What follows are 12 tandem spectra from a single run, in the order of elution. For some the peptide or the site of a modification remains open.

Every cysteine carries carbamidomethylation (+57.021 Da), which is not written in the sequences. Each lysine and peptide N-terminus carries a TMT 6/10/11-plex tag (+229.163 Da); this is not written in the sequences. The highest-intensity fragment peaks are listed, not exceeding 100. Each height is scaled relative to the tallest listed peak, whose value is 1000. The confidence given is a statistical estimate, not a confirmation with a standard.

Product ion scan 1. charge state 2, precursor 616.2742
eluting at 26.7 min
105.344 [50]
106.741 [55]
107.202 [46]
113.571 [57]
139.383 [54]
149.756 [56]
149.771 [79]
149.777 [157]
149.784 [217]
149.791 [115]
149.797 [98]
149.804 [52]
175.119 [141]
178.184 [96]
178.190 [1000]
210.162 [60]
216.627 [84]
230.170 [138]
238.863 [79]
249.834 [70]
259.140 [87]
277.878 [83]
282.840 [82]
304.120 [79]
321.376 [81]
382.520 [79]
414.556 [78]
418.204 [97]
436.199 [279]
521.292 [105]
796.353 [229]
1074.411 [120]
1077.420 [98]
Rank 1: no peptide assigned

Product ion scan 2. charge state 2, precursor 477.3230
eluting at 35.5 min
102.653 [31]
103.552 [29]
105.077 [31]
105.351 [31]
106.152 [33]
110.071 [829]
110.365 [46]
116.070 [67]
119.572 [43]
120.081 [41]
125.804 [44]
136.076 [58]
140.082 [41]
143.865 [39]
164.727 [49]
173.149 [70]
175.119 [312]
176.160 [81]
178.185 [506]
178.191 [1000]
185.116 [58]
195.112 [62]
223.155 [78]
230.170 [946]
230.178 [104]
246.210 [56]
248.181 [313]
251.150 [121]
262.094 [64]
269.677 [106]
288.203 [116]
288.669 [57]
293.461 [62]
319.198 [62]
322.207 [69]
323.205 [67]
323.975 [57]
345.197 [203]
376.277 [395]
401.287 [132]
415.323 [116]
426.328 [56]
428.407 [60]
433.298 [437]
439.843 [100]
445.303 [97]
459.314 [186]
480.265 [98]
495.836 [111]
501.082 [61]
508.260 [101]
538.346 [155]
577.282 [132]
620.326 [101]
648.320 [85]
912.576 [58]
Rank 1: no peptide assigned

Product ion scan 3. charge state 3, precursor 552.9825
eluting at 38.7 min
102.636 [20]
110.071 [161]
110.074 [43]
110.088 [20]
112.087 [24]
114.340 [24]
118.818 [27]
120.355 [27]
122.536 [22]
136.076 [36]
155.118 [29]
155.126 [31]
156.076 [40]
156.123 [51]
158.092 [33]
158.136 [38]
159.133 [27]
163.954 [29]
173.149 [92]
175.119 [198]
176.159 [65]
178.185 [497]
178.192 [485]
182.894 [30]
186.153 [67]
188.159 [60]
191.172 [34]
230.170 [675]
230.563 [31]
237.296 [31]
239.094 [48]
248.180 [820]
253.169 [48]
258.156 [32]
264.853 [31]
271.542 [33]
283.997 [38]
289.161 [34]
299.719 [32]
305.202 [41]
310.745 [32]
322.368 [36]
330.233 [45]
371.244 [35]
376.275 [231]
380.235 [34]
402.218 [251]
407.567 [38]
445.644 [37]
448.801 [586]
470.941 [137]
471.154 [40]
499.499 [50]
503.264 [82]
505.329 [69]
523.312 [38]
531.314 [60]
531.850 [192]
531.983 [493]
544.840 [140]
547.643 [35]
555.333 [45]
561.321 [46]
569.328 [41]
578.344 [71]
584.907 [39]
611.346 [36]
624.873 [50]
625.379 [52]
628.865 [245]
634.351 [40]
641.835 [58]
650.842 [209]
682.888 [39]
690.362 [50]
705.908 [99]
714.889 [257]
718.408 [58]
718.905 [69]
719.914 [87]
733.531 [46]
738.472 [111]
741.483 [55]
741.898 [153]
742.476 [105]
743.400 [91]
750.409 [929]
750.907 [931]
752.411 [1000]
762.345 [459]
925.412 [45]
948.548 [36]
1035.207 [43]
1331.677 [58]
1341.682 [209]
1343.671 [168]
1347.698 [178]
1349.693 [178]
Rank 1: unassigned

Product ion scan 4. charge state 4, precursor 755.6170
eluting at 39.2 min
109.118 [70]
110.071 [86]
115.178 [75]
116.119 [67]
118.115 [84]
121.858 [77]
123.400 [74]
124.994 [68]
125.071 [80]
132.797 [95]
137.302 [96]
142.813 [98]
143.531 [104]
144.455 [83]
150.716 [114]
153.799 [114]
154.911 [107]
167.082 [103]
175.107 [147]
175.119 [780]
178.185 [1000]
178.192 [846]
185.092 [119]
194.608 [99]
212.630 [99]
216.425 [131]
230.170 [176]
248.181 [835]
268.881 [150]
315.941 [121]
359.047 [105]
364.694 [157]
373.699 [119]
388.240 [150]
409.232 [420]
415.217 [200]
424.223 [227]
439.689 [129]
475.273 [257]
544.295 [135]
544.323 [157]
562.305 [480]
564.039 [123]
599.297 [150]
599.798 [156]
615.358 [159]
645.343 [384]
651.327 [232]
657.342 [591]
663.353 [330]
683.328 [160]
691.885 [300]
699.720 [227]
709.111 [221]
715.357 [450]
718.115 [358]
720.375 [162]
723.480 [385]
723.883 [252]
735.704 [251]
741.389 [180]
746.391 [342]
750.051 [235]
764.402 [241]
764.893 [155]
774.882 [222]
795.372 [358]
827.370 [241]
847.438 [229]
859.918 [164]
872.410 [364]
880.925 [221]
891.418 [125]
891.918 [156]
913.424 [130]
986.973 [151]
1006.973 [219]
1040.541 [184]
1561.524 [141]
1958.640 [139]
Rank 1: not identified

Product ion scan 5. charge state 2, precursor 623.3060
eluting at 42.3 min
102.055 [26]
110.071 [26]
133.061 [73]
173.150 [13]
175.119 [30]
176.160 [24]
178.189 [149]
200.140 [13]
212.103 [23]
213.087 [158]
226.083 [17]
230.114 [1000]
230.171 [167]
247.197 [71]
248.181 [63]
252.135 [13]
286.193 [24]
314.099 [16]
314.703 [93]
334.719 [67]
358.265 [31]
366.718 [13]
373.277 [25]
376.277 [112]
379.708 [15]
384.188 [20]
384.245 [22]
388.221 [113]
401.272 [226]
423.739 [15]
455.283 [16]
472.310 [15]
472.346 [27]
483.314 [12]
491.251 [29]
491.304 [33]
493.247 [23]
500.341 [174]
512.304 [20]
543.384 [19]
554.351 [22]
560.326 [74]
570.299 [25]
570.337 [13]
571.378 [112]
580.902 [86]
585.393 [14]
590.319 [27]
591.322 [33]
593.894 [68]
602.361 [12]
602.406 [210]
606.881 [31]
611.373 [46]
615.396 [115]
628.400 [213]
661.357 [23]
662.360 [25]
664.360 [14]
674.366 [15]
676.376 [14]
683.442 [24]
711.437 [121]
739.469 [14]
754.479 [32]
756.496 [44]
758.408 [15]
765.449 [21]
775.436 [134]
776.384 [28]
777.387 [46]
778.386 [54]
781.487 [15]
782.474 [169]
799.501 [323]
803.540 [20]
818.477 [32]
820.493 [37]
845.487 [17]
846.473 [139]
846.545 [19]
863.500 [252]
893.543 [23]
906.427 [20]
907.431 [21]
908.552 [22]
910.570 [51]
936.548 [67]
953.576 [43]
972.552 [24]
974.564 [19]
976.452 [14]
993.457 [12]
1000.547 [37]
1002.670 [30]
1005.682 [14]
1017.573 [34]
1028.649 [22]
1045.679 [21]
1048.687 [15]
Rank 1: no reliable match

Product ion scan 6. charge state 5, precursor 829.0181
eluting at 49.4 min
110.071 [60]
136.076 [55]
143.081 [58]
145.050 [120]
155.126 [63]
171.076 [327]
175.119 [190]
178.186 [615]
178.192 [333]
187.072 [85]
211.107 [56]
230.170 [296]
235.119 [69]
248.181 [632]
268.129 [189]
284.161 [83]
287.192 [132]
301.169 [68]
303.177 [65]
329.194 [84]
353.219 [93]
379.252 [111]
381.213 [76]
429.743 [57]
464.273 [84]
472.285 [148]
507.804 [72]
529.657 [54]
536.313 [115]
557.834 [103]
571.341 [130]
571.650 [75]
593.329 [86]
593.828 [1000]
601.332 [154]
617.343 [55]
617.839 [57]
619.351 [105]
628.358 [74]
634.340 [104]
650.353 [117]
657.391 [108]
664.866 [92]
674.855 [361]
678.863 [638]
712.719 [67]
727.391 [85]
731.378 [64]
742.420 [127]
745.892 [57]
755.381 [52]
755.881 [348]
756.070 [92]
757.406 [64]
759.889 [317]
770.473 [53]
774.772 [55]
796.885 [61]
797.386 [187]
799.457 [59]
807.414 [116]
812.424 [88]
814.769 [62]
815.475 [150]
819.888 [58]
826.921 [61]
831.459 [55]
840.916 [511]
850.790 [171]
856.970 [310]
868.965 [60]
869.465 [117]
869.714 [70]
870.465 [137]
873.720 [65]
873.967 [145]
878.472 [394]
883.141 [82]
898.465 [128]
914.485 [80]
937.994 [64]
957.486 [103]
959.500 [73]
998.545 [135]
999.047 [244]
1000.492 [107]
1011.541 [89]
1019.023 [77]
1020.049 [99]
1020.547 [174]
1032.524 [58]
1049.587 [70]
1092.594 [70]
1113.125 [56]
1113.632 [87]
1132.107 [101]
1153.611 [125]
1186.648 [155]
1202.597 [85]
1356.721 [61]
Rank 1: unknown

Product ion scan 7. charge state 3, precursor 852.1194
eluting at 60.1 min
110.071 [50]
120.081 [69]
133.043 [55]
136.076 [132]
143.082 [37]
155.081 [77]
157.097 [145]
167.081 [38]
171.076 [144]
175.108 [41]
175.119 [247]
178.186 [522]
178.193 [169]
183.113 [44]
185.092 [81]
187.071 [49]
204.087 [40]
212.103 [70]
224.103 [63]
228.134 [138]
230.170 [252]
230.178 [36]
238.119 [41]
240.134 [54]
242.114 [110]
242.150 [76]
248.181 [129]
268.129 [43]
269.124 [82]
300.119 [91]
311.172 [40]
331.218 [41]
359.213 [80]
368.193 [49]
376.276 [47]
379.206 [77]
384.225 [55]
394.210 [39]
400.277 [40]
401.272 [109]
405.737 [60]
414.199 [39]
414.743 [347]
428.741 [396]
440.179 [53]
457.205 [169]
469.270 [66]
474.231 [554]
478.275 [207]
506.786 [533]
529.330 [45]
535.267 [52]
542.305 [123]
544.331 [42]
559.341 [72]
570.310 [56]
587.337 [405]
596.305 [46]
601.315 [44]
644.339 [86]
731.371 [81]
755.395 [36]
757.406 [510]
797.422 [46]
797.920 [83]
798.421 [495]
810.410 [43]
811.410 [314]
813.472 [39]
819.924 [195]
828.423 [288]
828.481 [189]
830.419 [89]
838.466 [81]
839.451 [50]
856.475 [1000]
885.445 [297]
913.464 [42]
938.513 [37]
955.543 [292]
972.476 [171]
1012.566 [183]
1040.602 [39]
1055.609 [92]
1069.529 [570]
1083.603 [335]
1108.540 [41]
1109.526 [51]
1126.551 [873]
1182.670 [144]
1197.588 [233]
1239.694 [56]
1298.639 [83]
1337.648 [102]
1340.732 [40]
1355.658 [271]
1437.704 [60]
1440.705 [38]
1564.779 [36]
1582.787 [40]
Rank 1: not identified

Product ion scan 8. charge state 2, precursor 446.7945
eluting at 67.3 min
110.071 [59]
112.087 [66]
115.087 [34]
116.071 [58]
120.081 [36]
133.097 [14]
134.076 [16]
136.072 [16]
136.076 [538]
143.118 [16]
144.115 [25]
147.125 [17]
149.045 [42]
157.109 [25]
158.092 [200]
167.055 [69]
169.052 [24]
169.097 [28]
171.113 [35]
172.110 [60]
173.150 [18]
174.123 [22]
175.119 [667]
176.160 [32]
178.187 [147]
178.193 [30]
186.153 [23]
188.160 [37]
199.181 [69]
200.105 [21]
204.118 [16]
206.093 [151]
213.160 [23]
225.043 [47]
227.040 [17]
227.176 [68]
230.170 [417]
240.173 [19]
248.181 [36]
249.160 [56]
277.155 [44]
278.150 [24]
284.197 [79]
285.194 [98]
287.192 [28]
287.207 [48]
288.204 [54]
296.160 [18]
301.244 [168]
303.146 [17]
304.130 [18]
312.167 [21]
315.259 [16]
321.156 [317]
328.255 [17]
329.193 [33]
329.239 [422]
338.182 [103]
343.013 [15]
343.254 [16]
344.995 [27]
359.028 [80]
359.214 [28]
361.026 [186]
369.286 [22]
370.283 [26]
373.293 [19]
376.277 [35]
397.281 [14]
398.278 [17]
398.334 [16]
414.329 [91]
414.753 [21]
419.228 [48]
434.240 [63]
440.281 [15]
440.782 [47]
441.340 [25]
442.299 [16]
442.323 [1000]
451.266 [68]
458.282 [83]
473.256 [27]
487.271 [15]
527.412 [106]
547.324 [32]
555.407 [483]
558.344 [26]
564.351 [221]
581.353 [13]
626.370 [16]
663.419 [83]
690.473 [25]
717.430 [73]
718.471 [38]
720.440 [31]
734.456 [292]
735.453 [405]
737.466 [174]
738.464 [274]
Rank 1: unassigned

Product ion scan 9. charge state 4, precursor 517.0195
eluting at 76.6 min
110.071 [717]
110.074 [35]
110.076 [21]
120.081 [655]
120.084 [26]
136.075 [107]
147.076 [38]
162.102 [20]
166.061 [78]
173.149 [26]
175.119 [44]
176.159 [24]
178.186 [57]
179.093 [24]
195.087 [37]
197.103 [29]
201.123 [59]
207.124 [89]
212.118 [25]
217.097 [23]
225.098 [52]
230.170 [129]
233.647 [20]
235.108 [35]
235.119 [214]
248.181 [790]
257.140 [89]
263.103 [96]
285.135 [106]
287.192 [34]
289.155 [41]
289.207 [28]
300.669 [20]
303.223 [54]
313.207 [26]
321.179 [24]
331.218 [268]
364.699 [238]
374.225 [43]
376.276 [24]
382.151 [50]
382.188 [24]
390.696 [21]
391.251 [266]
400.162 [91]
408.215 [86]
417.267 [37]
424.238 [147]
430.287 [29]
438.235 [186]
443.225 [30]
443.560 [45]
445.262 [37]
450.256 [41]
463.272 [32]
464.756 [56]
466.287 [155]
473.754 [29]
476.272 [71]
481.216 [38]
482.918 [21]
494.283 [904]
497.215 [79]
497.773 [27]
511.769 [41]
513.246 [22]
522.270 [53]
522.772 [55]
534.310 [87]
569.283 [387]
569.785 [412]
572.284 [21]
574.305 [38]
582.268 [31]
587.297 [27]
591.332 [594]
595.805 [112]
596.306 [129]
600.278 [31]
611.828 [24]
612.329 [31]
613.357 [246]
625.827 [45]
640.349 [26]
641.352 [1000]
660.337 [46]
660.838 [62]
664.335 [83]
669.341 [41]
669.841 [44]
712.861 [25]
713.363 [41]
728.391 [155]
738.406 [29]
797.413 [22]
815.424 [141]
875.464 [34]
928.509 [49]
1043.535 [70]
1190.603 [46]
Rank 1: no reliable match

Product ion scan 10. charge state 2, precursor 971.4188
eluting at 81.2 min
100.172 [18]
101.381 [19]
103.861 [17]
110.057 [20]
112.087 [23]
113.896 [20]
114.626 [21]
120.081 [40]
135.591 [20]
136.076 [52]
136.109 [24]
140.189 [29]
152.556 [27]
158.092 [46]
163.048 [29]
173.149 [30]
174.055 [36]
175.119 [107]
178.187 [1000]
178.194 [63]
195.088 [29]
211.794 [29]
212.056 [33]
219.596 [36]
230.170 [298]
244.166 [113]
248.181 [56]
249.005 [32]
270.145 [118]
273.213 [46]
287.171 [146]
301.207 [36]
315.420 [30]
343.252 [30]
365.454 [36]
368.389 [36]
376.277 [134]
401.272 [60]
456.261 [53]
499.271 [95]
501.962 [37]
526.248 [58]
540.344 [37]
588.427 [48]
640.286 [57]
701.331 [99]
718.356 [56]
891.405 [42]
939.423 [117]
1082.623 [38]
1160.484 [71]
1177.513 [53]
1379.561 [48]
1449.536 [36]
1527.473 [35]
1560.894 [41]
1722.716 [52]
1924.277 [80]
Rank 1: unidentified

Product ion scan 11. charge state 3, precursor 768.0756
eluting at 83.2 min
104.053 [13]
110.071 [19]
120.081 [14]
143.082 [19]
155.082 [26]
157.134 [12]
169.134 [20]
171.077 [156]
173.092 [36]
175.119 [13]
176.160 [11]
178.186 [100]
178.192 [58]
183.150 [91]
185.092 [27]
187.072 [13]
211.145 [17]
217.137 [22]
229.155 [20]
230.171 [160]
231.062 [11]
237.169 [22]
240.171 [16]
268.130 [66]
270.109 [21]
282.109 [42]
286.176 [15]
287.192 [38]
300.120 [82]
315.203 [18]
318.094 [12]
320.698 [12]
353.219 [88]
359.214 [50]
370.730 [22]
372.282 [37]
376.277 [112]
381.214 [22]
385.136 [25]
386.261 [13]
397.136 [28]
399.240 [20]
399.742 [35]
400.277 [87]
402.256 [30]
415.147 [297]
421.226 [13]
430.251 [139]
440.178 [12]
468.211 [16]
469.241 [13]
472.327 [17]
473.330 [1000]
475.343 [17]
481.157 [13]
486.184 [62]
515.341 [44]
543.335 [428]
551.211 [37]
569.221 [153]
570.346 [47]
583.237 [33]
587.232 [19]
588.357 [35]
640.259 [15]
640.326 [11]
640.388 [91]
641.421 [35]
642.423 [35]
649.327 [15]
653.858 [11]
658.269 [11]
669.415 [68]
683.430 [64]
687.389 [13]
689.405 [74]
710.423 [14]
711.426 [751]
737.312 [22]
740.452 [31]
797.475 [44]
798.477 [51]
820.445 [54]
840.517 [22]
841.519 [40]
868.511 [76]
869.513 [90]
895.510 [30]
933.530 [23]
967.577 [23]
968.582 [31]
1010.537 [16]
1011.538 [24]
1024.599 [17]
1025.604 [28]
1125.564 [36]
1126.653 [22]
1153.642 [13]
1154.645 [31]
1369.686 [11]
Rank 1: none found

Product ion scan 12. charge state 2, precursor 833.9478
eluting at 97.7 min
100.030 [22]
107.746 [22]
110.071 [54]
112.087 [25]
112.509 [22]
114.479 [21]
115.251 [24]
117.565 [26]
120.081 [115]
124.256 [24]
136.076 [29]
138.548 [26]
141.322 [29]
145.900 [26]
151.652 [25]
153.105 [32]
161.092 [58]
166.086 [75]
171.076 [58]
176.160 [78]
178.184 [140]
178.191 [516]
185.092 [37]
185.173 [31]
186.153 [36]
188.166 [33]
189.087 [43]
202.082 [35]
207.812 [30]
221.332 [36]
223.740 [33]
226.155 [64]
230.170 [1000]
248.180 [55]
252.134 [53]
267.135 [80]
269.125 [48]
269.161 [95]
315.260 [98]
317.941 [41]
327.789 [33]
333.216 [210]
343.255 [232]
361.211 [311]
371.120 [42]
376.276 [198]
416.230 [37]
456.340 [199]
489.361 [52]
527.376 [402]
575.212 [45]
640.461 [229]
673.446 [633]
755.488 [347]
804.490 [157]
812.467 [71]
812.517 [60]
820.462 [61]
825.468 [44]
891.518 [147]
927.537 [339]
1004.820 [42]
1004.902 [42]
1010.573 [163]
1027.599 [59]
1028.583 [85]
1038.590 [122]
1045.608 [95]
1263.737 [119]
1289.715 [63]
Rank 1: unassigned

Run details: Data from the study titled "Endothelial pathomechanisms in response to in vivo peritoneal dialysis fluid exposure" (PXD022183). Source species: Homo sapiens. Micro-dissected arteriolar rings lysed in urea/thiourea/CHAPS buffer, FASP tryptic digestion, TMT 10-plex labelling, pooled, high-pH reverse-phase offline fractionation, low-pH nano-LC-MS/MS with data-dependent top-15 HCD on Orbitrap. Digested with trypsin. Which instrument and fragmentation? Q Exactive and HCD.